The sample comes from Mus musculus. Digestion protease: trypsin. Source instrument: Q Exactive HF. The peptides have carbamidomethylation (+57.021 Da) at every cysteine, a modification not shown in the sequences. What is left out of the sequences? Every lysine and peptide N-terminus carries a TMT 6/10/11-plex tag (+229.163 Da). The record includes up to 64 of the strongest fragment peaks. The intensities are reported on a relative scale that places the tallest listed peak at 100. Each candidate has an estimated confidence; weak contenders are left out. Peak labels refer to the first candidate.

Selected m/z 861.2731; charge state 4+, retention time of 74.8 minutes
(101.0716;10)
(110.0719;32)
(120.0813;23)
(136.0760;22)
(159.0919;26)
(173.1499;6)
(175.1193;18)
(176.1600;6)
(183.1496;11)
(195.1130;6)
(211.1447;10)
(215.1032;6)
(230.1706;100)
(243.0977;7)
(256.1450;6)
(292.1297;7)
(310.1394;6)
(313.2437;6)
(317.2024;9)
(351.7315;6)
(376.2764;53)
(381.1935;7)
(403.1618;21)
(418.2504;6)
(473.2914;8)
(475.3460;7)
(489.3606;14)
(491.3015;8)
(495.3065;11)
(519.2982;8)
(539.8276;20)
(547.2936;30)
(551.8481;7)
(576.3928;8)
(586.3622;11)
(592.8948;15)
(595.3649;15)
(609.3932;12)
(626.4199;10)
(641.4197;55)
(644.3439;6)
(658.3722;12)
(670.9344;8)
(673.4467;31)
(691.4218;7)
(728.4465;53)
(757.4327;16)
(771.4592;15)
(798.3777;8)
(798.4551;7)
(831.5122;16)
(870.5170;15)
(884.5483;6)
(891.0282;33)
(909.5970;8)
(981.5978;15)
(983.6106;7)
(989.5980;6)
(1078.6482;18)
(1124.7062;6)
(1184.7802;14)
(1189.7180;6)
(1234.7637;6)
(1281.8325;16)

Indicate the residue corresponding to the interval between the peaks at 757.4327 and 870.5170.
The step is 113.0843; leucine or isoleucine (L/I) has residue mass 113.0841 and matches it.

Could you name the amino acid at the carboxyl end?
Lysine (K).

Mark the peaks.
376.28 (y1), 475.35 (y2), 576.39 (y3), 673.45 (y4), 1184.78 (y7), 592.89 (y7^2+), 1281.83 (y8), 641.42 (y8^2+), 831.51 (y11^2+), 317.20 (b1), 418.25 (b2), 547.29 (b3), 644.34 (b4), 757.43 (b5), 870.52 (b6), 670.93 (b8^2+), 728.45 (b9^2+), 891.03 (b12^2+), 519.30 (a3), 183.15 (internal PI-CO), 195.11 (internal PP), 211.14 (internal PI), 310.14 (internal DPP), 381.19 (internal PPW), 473.29 (internal KD), 609.39 (internal PPGK), 909.60 (internal PILIKD), 159.09 (imm W), 230.17 (whole tag)

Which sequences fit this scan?
#1 STEPILIKDPIDPPWPPGKPTVK | 0.99

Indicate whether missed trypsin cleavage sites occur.
The sequence shows 1: after K8.

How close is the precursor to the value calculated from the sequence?
Theoretical m/z = 861.2687, thus error = +5.1 ppm.